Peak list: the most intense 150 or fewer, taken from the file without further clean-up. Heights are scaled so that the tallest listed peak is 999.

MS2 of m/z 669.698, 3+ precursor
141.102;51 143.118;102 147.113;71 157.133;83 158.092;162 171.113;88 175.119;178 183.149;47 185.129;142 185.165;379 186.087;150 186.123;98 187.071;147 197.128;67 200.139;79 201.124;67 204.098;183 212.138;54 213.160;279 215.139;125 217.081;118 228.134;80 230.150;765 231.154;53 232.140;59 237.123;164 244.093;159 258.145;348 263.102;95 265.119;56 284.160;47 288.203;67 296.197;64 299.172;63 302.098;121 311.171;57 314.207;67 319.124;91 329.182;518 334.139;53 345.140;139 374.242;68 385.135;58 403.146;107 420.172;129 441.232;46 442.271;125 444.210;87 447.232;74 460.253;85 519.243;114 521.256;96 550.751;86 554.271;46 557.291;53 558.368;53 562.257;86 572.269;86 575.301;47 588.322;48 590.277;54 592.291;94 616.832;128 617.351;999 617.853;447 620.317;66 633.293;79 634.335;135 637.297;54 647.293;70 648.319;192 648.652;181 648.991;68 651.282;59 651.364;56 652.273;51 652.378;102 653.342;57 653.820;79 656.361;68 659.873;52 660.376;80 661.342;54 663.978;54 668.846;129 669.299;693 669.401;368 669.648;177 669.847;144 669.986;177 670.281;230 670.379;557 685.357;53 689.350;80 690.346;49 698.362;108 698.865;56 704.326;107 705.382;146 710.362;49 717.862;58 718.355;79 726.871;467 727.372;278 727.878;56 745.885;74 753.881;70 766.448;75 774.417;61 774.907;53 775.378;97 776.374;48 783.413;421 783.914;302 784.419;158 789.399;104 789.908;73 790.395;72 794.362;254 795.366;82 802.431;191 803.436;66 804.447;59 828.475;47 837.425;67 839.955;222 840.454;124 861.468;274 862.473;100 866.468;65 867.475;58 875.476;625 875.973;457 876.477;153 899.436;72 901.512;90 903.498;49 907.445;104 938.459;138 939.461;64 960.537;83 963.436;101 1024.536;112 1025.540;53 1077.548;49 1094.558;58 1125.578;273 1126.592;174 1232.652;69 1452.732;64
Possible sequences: {"(+57.02)-TVAIIGYGSQGHAHALNLK": "very weak"}
Measured neutral mass: 2006.072 Da
Ions assigned:
y1: 147.113
a2: 230.150
a2 isotope: 231.154
b2: 258.145
int ALN: 299.172
b3-H2O: 311.171
b3: 329.182
y3: 374.242
b4: 442.271
y11 2+: 588.322
y12 2+: 616.832
b13-NH3 2+: 648.319
y13-H2O 2+: 689.350
y13 2+: 698.362
y13 2+ isotope: 698.865
y14-H2O 2+: 717.862
y14-NH3 2+: 718.355
y14 2+: 726.871
y14 2+ isotope: 727.372
y14 2+ 2nd isotope: 727.878
y15-NH3 2+: 774.907
y15 2+: 783.413
y15 2+ isotope: 783.914
y15 2+ 2nd isotope: 784.419
y16 2+: 839.955
y16 2+ isotope: 840.454
y17-H2O 2+: 866.468
y17 2+: 875.476
y17 2+ isotope: 875.973
y17 2+ 2nd isotope: 876.477
y9: 960.537
y12: 1232.652
y14: 1452.732

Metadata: Sample conditions: organism: Synechococcus; treatment: cyanophage infection. Proteins were proteolysed with trypsin. Spectra were recorded on Q Exactive using HCD fragmentation.